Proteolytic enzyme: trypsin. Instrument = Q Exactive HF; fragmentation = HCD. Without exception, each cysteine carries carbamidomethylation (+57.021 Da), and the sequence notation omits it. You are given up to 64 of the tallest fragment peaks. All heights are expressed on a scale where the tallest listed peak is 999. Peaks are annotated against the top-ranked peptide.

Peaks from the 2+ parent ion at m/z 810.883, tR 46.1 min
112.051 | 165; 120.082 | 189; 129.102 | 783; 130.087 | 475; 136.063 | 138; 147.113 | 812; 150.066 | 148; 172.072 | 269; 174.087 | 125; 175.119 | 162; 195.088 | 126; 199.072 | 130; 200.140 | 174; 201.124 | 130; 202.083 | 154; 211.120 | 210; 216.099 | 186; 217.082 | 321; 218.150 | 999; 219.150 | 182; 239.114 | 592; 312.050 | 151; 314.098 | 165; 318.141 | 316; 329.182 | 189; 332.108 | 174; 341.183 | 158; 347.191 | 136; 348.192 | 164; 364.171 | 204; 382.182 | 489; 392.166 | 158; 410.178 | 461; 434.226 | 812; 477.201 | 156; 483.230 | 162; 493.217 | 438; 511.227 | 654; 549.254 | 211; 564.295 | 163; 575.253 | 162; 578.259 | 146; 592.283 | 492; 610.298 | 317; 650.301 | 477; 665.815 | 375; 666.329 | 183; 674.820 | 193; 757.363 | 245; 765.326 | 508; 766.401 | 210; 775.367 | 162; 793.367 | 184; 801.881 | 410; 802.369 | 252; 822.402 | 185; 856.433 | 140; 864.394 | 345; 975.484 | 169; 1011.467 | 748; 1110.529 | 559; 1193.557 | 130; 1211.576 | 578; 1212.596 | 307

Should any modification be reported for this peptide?
No modification to report.

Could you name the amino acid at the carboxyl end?
Lysine [K].

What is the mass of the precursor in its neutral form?
(m/z − 1.00728) × 2 = 1619.751 Da.

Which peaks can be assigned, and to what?
120.082 (immonium F); 129.102 (y1-18); 130.087 (y1-17); 147.113 (y1); 172.072 (b2); 199.072 (internal DT-18); 200.140 (y2-18); 201.124 (y2-17); 211.120 (internal TH-28); 216.099 (internal NT); 217.082 (internal DT); 218.150 (y2); 239.114 (internal TH); 314.098 (internal DTD-18); 329.182 (y3-18); 332.108 (internal DTD); 347.191 (y3); 348.192 (internal TVF); 382.182 (a4); 392.166 (b4-18); 410.178 (b4); 434.226 (y4); 483.230 (a5); 493.217 (b5-18); 511.227 (b5); 549.254 (y5); 592.283 (b6-18); 610.298 (b6); 650.301 (y6); 665.815 (y12-18^2); 674.820 (y12^2); 757.363 (b7); 765.326 (y7); 801.881 (p-18^2); 802.369 (p-17^2); 856.433 (b8); 864.394 (y8); 1011.467 (y9); 1110.529 (y10); 1193.557 (y11-18); 1211.576 (y11)

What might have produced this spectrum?
GNTHTVFVDTDSEAK
How sure: 99%
Not ruled out: -

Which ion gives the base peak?
It is y2 at m/z 218.150: the last 2 residues (AK), charge 1+.